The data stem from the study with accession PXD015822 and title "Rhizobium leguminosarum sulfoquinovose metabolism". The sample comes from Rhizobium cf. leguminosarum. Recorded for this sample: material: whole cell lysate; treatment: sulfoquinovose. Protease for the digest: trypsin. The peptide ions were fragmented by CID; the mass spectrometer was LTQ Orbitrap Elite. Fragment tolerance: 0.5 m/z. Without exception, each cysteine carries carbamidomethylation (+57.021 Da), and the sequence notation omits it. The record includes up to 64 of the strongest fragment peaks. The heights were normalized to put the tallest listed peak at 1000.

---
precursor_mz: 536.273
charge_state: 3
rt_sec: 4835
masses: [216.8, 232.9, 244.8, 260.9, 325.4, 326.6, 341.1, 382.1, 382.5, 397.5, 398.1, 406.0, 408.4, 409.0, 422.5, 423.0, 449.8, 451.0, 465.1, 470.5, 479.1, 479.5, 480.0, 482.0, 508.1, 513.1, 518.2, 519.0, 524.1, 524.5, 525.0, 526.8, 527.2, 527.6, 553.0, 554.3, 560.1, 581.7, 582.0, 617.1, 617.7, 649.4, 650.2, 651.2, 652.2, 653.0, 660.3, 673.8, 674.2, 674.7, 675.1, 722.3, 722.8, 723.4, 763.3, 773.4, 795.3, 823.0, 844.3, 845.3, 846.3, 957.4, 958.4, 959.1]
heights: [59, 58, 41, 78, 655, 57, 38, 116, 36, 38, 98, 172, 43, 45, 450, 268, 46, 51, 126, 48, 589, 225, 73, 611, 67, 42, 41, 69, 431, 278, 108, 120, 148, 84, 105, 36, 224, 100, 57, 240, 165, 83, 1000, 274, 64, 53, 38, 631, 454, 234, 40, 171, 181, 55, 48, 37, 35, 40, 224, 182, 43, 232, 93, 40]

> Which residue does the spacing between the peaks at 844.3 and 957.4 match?
Spacing 113.1 -> leucine or isoleucine (L/I), residue mass 113.1.

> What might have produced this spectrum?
{"YPLADFHLPFGSSR": "99%"}

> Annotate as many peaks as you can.
mz,ion
325.4,y6 2+
382.1,y7 2+
406.0,y4
422.5,b7 2+
479.1,b8 2+
482.0,y13 3+
524.1,y9 2+
560.1,b5
581.7,y10 2+
617.1,y11 2+
650.2,y6
651.2,y6 isotope
673.8,y12 2+
722.8,y13 2+
763.3,y7
844.3,b7
957.4,b8
958.4,b8 isotope

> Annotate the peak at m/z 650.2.
m/z 650.2 is y6: the last 6 residues (PFGSSR), charge 1+.

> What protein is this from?
Thiamine diphosphokinase (A4A59_022420, A0ACD5F3J3, Rhizobium leguminosarum), residues 174 to 187; the same sequence is also encoded elsewhere (other genes: 16).

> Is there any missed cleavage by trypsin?
No, none.